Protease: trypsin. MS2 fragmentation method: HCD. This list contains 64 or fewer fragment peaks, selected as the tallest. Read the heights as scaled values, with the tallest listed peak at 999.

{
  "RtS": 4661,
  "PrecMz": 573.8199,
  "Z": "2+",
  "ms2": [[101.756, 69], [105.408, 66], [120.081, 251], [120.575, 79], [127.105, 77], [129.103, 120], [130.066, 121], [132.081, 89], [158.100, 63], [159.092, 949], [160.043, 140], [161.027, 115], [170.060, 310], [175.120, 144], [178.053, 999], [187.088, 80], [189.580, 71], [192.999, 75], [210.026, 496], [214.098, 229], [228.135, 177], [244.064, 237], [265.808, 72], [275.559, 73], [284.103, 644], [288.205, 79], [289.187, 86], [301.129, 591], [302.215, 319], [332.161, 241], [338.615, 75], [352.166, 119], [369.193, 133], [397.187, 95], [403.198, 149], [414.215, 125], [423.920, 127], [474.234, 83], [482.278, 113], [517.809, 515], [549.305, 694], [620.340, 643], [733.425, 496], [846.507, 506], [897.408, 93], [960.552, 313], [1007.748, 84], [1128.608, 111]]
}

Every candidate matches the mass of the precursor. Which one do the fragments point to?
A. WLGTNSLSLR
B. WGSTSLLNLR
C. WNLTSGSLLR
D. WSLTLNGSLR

Pick C, WNLTSGSLLR. The number of matched b and y ions is 3 for A, 3 for B, 7 for C and 3 for D.

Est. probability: 0.99
Fragment matches: imm W 159.092, y1 175.120, b2-NH3 284.103, y2 288.205, b2 301.129, b3-NH3 397.187, b3 414.215, y7 733.425, y8 846.507, y9 960.552